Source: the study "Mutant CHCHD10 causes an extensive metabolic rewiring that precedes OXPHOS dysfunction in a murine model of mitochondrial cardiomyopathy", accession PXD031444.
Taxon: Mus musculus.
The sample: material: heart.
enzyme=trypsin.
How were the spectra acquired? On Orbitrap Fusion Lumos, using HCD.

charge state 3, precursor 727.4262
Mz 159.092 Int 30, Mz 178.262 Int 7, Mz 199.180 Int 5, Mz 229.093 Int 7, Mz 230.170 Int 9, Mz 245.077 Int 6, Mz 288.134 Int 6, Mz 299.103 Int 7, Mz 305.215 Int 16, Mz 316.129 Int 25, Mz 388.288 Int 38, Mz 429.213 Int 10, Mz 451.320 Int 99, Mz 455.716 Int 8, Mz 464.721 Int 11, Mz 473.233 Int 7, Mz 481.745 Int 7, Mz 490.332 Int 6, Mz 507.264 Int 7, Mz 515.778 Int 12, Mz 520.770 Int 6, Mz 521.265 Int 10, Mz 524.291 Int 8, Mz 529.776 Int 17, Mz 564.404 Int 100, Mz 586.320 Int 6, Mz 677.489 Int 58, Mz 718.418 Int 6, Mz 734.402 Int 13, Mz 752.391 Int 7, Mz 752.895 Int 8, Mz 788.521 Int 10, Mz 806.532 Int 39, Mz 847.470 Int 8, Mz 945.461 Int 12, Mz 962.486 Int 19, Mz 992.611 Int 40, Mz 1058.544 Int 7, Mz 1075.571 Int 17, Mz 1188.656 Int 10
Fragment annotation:
451.320 → y1 +K[+304.2071]
564.404 → y2 +L
677.489 → y3 +I
806.532 → y4 +E
992.611 → y5 +W
229.093 → b2 +NN
718.418 → b4 +GK[+304.2071]
962.486 → b6 +ED
481.745 → b6(2+)
1075.571 → b7 +L
1188.656 → b8 +I
752.391 → b10(2+) +WE
788.521 → y4-H2O
945.461 → b6-NH3
473.233 → b6-NH3(2+)
1058.544 → b7-NH3
529.776 → b7-NH3(2+)
586.320 → b8-NH3(2+)
245.077 → internal-ED
288.134 → internal-WE-CO
316.129 → internal-WE
429.213 → internal-IWE
490.332 → internal-GK[+304.2071]
734.402 → internal-GK[+304.2071]ED
159.092 → immonium W
305.215 → whole tag
752.895 → b10(2+) isotope
Top hit: NNGK[+304.2071]EDLIWEILK[+304.2071] (confident)
Modifications: a TMTpro tag on K4 and a TMTpro tag on K13
Elemental formula: C87[13C]14H164N20[15N]4O28
Mass error: +3.2 ppm
Intensity explained: 81%
Cleavages seen: 9 of 12
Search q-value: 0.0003
Protein match: Serotransferrin (Tf, Q921I1)
Location: 275-287
Order not shown by the fragments: G3-K4, E5-D6